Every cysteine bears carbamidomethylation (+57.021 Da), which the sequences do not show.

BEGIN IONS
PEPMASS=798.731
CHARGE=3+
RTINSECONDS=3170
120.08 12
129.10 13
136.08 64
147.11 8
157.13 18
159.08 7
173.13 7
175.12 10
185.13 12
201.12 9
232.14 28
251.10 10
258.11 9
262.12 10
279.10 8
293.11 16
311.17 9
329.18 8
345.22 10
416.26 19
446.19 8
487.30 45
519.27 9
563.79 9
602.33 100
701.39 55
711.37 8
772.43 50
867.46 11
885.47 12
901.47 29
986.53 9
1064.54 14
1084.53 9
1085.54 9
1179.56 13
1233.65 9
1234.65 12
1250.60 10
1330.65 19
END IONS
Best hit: AIGSIDATGVTSAADYEAVN(deam)AAIGR - 99%
PTMs: deamidation on N20; Share of listed intensity explained: 84%
Ion assignments: {"y1+": 175.12, "y2+": 232.14, "y3+": 345.22, "y4+": 416.26, "y5+": 487.30, "y6+": 602.33, "y7+": 701.39, "y8+": 772.43, "y9+": 901.47, "y10+": 1064.54, "y11+": 1179.56, "y12+": 1250.60, "b2+": 185.13, "b4+": 329.18, "b10+": 885.47, "b15+": 1330.65, "b4-H2O+": 311.17, "b8-H2O+": 711.37, "b10-H2O+": 867.46, "a2+": 157.13, "int(TG)": 159.08, "int(SI-CO)": 173.13, "int(SI)": 201.12, "int(DY-CO)": 251.10, "int(AAD)": 258.11, "int(DY)": 279.10, "int(YE)": 293.11, "Y immonium": 136.08}

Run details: The proteins underwent trypsin digestion. The spectra were recorded with HCD fragmentation.